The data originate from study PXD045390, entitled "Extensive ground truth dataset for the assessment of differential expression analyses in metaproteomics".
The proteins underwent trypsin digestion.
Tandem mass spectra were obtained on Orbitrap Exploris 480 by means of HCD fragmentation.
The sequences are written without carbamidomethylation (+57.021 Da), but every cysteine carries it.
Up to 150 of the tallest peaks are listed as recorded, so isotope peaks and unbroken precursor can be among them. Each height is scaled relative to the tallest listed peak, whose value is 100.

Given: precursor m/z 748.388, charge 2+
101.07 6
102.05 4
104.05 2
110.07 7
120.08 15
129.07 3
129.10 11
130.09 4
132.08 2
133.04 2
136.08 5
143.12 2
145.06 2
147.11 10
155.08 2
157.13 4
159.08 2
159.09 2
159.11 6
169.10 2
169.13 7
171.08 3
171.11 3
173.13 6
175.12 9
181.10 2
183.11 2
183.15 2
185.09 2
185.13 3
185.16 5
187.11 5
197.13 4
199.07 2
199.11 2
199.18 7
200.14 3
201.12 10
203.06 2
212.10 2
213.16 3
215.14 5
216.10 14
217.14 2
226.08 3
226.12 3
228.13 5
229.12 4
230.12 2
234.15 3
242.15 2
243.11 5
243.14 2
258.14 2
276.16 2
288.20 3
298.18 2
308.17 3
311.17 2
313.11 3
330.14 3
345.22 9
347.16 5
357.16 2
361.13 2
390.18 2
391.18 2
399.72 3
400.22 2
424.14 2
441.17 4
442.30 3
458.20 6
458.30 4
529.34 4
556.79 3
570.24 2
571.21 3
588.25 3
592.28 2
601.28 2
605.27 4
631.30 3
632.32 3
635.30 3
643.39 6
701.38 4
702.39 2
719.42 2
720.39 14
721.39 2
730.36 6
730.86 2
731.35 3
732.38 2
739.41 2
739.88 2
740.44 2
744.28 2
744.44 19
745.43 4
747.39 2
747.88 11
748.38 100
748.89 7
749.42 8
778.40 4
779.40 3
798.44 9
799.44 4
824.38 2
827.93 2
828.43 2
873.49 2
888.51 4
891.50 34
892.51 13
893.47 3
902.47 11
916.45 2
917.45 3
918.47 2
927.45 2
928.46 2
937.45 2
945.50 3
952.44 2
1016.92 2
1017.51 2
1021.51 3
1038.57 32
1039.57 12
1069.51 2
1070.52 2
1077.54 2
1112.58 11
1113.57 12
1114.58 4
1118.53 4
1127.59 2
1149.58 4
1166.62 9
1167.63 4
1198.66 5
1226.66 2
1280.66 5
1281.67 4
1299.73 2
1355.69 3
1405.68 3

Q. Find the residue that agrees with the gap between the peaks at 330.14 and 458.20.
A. Gap of 128.06 observed, consistent with residue mass 128.06 for glutamine (Q).

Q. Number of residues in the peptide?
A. Length: 13 residues.

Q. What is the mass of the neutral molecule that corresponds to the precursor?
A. Computed: 1494.761 Da. Method: (m/z − 1.00728) × 2.

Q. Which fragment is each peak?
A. precursor 2+ at 748.38, y8 at 891.50, y9 at 1038.57, y7 at 744.44, immonium F at 120.08, b2 at 216.10, y8 iso1 at 892.51, y9 iso1 at 1039.57, y1 at 175.12, y3 at 345.22, y10 at 1166.62, precursor 2+ iso1 at 748.89, b4 at 458.20, y6 at 643.39, immonium Q at 101.07, y11 at 1280.66, y7 iso1 at 745.43, y11 iso1 at 1281.67, b5 at 605.27, y10 iso1 at 1167.63, y4 at 458.30, y5 at 529.34, b4-NH3 at 441.17, b3 at 330.14, b3-NH3 at 313.11, b5-NH3 at 588.25, y11-NH3 2+ at 632.32, y2 at 288.20, b2-NH3 at 199.07, int. ALG at 242.15, precursor-NH3 2+ at 739.88, int. NQF at 390.18, y8-H2O at 873.49

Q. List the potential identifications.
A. TNNQFFTNALGLR [very high, 99%]

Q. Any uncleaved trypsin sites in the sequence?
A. None.